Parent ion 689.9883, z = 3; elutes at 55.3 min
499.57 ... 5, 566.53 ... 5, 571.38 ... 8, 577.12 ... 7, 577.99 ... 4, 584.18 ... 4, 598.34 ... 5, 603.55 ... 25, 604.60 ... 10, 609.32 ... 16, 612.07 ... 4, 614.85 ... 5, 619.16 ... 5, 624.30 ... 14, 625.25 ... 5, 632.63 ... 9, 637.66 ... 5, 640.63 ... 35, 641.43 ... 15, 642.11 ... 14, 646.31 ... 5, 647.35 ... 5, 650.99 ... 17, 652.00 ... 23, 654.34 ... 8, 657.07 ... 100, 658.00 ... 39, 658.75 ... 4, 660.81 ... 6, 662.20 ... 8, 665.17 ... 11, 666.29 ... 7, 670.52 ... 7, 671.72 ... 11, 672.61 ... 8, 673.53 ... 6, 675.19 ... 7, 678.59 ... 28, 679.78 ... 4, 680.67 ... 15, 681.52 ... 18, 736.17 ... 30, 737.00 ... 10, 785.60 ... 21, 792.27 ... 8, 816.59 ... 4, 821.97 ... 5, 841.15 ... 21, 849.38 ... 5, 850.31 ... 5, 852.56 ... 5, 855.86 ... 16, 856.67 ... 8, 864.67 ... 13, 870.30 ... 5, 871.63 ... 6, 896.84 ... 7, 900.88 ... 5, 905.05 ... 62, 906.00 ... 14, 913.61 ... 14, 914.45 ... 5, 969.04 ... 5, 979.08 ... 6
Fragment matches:
- 678.59: y11^2
- 736.17: y12^2 +D
- 785.60: y13^2 +V
- 913.61: y15^2 +QQ
- 598.34: b5
- 864.67: y15-H3PO4^2
- 657.07: prec-H3PO4^3
Candidates, best first: {"LEQQVDDLEGS[+79.9663]LEQEKK": "probable"}
Explained intensity: 26% | Precursor neutral mass: 2066.943 Da

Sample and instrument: Organism(s): Mus musculus. Hearts ground in liquid nitrogen, lysed in 8 M urea, reduced, alkylated and trypsin-digested, then desalted on tC18. Phosphopeptides enriched by Fe-IMAC; nanoLC C18 90 min gradient on an Orbitrap Velos, top-20 CID data-dependent acquisition. Sample conditions: material: heart; extract: phosphopeptide enrichment (Fe-IMAC); method: LTQ Orbitrap Velos, CID ion trap MS/MS. Digestion enzyme: trypsin. Fragmentation: CID. Fragment masses are of low resolution, good to about 0.5 m/z.